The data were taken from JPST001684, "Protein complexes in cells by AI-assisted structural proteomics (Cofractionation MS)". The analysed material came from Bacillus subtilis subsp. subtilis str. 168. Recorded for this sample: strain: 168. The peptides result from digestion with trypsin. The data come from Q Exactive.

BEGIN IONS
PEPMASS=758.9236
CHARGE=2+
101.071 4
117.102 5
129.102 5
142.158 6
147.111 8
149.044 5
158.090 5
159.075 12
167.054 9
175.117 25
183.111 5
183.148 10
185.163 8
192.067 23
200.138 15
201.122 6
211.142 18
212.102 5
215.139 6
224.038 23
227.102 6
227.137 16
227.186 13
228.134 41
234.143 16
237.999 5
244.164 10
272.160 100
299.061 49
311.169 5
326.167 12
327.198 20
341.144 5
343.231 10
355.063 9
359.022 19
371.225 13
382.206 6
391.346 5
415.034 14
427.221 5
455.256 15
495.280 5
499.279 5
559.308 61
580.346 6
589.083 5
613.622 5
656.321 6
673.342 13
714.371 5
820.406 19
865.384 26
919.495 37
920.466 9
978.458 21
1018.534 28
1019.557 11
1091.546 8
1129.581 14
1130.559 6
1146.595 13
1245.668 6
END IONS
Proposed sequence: unidentified
Precursor neutral mass: 1515.833 Da